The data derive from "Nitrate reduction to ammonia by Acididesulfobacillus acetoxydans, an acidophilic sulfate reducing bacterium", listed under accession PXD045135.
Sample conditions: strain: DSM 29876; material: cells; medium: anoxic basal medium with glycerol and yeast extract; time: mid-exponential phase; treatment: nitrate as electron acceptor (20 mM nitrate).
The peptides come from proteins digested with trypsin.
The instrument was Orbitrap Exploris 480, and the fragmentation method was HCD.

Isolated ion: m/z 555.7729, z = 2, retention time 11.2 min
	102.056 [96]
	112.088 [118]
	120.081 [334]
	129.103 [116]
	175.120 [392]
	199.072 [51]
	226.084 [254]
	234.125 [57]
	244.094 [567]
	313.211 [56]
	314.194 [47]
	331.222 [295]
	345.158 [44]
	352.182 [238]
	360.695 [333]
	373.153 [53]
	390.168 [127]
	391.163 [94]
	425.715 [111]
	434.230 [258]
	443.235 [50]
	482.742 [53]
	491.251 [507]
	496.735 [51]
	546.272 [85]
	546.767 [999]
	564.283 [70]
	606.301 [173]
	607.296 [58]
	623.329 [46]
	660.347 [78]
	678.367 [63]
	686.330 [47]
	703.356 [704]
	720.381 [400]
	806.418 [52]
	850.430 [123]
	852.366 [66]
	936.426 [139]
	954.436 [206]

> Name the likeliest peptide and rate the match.
1) ENFPYERR | 99%

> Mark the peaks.
546.767 → precursor-H2O++
703.356 → y5-NH3
244.094 → b2
491.251 → y7++
720.381 → y5
175.120 → y1
120.081 → imm(F)
360.695 → y5++
331.222 → y2
434.230 → y6++
226.084 → b2-H2O
352.182 → y5-NH3++
606.301 → y4-NH3
936.426 → b7
390.168 → internal PYE
850.430 → y6-NH3
112.088 → imm(R-NH3)
425.715 → y6-NH3++
102.056 → a1
391.163 → b3
546.272 → internal PYER
313.211 → y2-H2O
482.742 → y7-NH3++
373.153 → b3-H2O
443.235 → y3-NH3
314.194 → y2-NH3
623.329 → y4

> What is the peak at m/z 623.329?
m/z 623.329 represents y4, namely the last 4 residues (YERR), charge 1+.

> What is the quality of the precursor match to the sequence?
Expected m/z 555.7700; deviation +5.3 ppm.